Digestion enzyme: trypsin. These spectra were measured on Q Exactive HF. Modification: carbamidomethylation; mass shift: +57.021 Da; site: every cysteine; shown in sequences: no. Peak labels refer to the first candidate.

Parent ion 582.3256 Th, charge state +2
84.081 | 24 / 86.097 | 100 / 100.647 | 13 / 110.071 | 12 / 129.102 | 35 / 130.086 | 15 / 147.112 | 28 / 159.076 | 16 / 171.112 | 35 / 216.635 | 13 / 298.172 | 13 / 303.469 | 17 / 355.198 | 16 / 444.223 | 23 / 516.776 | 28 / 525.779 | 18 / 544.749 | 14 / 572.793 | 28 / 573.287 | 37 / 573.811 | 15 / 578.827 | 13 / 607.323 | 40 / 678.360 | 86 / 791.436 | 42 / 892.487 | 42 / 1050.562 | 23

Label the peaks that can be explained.
147.112 y1 | 607.323 y5 | 678.360 y6 | 791.436 y7 | 892.487 y8 | 1050.562 y10 | 525.779 y10++ | 171.112 b2 | 129.102 y1-H2O | 130.086 y1-NH3 | 516.776 y10-H2O++ | 355.198 b4-H2O | 573.811 precursor-NH3++ | 159.076 internal GT | 84.081 K-NH3 immonium | 86.097 L/I immonium

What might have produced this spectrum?
IGTTLAMNSKK (99%)